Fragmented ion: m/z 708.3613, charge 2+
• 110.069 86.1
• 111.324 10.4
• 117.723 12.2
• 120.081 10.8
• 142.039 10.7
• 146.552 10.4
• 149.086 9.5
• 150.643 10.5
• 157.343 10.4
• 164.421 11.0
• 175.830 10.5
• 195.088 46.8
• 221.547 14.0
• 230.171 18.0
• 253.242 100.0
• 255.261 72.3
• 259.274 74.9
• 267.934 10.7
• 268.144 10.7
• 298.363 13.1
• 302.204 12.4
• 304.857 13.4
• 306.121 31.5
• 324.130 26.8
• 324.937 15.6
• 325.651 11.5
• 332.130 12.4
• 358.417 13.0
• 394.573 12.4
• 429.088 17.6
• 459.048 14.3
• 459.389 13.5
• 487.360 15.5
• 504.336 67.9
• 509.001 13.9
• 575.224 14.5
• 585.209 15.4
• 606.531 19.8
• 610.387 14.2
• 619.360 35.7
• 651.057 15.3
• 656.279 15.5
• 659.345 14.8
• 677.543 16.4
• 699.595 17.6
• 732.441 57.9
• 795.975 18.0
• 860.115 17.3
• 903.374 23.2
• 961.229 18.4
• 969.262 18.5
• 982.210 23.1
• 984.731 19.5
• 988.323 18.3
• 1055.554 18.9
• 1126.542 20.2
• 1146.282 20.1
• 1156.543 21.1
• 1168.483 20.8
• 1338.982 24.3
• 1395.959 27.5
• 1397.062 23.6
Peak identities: 504.336 is y3 +GAK[TMT6plex], 619.360 is y4 +D, 732.441 is y5 +L, 195.088 is b2 +HG, 324.130 is b3 +E, 585.209 is b5 +TC[Carbamidomethyl], 306.121 is b3-H2O, 230.171 is intact tag
Putative peptide: HGETC[Carbamidomethyl]VLDGAK[TMT6plex] (confidence 99%)
Precursor mass error: +0.2 ppm
Bond coverage: 6 of 10
From protein: Uncharacterized protein (MGAL_10B061575, A0A8B6EA84)
Residues: 226-236
Organism: Mytilus galloprovincialis
Neutral mass: 1414.708 Da

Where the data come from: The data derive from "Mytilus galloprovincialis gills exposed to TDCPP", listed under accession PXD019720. The sample was obtained from Mytilus galloprovincialis. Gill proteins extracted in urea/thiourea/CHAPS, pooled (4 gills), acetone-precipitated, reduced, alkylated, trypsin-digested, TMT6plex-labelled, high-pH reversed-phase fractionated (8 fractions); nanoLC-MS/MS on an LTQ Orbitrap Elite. Sample details: run type: fraction series; material: gills; mixed conditions: control, solvent control (acetone) and TDCPP 10 µg/L at 7 and 28 days; extract: high pH reversed-phase peptide fraction; fraction: fraction 1. Protease used: trypsin. Analysis was carried out on LTQ Orbitrap Elite.